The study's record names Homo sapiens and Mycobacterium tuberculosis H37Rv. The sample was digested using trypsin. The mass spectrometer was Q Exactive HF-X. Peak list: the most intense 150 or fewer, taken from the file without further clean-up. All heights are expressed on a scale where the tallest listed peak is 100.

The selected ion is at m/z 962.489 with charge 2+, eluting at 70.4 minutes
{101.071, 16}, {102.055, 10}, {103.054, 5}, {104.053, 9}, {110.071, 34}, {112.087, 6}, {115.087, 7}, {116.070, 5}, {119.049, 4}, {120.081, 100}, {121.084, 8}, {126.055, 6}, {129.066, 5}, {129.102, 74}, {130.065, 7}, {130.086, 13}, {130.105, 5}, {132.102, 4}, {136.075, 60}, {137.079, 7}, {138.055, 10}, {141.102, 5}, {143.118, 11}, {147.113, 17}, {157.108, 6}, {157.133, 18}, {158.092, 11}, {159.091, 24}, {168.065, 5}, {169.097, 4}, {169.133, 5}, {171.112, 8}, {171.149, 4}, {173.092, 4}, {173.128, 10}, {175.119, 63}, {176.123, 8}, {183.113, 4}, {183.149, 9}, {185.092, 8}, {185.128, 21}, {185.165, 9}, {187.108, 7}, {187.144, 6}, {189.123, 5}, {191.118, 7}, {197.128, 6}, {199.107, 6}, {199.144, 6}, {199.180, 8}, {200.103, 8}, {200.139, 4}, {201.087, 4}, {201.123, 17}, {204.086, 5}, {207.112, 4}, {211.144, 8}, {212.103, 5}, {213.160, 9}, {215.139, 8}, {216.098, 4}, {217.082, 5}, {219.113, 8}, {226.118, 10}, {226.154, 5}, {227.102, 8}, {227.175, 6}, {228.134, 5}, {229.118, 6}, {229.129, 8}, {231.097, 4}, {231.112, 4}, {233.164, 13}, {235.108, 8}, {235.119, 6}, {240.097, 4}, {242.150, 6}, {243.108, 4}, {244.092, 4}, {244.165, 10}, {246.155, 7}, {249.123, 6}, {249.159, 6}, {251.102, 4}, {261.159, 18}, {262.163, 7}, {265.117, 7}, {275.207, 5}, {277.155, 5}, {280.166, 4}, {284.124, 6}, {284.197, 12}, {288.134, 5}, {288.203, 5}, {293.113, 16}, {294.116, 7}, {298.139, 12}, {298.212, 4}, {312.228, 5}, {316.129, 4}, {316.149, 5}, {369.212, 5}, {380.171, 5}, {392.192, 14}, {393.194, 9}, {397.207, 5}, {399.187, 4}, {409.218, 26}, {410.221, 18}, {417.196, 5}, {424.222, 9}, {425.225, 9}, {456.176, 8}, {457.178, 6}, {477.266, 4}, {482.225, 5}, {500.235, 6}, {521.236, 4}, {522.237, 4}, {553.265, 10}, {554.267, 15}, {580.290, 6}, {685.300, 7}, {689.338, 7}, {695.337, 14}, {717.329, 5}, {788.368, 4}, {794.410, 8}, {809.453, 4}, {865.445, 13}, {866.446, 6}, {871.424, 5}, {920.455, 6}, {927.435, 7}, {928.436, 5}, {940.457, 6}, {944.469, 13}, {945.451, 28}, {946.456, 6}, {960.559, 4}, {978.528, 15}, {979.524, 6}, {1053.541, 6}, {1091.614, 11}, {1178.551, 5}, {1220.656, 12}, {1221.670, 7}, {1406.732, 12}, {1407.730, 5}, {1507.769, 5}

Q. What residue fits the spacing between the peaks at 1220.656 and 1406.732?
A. Gap of 186.076 observed, consistent with residue mass 186.079 for tryptophan (W).

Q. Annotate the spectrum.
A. 102.055 [imm. E] | 104.053 [imm. M] | 129.102 [y1-18] | 130.086 [y1-17] | 130.105 [y1-18+i] | 147.113 [y1] | 159.091 [imm. W] | 275.207 [y2] | 298.139 [b3-18] | 316.149 [b3] | 399.187 [b4-18] | 417.196 [b4] | 424.222 [y8-18(2+)] | 477.266 [y4] | 500.235 [b5-18] | 695.337 [y6] | 794.410 [y7] | 865.445 [y8] | 866.446 [y8+i] | 978.528 [y9] | 979.524 [y9+i] | 1091.614 [y10] | 1220.656 [y11] | 1221.670 [y11+i] | 1406.732 [y12] | 1407.730 [y12+i] | 1507.769 [y13]

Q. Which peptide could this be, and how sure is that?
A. DSITTWEILAVSMSDKK
Probability correct: 0.99
Other contenders: none close

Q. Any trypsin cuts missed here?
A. 1 missed: after K16.

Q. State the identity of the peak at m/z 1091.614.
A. At m/z 1091.614 the ion is y10, which denotes the last 10 residues (ILAVSMSDKK), charge 1+.